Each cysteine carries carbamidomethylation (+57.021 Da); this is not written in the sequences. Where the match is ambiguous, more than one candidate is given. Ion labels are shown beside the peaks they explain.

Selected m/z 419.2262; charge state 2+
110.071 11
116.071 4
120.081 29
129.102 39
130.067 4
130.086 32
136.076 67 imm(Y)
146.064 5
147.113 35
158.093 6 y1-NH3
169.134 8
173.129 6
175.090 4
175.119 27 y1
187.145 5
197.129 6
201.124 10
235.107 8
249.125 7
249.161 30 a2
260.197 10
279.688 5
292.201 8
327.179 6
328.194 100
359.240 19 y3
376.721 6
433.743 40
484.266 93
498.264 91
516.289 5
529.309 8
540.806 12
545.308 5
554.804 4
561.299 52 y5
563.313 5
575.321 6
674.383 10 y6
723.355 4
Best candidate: YISDALR, probability 99%
PTMs: none; Molecular formula: C37H60N10O12; Calculated monoisotopic mass: 836.4392 Da; Mass error: -1.6 ppm; Matched intensity: 25%; Bond coverage: 4 of 6; Observed mass: 836.438 Da; Residues the ladder does not order: S3-D4, A5-L6

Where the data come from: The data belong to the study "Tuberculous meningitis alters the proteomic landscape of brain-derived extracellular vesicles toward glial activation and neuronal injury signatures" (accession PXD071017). The sample derives from Oryctolagus cuniculus. Experimental condition: material: brain-derived extracellular vesicles. Digestion of the proteins employed trypsin. Note that the instrument was Orbitrap Exploris 240.